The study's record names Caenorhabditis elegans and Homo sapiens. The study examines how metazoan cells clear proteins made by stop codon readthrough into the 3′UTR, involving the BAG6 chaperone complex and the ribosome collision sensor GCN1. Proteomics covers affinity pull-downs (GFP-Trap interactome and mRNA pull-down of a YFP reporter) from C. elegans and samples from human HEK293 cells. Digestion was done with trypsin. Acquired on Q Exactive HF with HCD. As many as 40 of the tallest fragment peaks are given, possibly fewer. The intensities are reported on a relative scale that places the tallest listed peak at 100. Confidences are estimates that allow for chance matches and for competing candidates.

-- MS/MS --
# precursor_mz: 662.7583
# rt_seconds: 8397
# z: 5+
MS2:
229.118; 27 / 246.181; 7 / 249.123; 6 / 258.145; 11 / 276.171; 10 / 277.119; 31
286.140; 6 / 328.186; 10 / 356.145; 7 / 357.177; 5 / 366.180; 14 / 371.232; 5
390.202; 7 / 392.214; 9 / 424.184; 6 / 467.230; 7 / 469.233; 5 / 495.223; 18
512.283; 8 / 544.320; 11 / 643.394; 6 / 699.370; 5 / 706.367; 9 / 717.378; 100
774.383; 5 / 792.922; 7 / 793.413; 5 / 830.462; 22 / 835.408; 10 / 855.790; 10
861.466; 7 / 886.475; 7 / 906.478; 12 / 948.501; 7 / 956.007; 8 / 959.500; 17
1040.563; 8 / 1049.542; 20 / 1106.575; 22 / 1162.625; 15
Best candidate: LDVAAFKPEELK[Carboxymethyl]VNLEGHVLTIEGHHEVK
Probability: 0.20
Close rivals: LDVAAFK[Carboxymethyl]PEELKVNLEGHVLTIEGHHEVK 0.20; another sequence or form 0.60
Same sequence; the site is what is uncertain.
Explained peaks (best match): 246.181: y2 +VK | 512.283: y4 +HE | 706.367: y6 +GH | 835.408: y7 +E | 948.501: y8 +I | 1049.542: y9 +T | 1162.625: y10 +L | 792.922: y14^2 | 906.478: y16^2 +NL | 956.007: y17^2 +V | 855.790: y22^3 | 229.118: b2 +LD | 328.186: b3 +V | 1040.563: y18-17^2 | 286.140: int DVA | 356.145: int PEE | 357.177: int NLE | 366.180: int HEV | 469.233: int PEEL